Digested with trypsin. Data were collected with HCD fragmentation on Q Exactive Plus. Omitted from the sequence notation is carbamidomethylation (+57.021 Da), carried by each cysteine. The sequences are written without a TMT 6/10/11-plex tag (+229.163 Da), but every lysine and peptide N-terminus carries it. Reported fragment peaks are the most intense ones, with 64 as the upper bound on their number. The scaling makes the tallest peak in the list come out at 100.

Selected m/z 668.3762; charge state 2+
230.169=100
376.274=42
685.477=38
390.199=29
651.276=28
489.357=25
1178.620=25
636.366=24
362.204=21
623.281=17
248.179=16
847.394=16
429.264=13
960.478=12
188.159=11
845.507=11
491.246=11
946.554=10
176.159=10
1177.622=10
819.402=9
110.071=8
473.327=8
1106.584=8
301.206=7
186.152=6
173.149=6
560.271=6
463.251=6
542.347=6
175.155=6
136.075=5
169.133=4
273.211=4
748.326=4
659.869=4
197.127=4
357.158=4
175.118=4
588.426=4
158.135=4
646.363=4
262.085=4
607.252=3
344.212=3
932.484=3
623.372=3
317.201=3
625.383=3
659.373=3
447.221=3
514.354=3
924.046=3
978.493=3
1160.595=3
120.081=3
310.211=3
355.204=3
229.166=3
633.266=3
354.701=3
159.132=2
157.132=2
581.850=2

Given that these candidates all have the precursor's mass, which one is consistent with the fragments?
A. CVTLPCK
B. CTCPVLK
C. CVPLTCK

B fits best.

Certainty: firm, 99%
Assignments:
* 169.13 = internal-PV-CO
* 197.13 = internal-PV
* 230.17 = tag ion
* 262.09 = internal-TC
* 310.21 = internal-PVL
* 357.16 = internal-CPV
* 362.20 = a1
* 376.27 = y1
* 390.20 = b1
* 463.25 = a2
* 489.36 = y2
* 491.25 = b2
* 588.43 = y3
* 623.28 = a3
* 633.27 = b3-H2O
* 651.28 = b3
* 659.37 = precursor-H2O^2+
* 659.87 = precursor-NH3^2+
* 685.48 = y4
* 748.33 = b4
* 819.40 = a5
* 845.51 = y5
* 847.39 = b5
* 932.48 = a6
* 946.55 = y6
* 960.48 = b6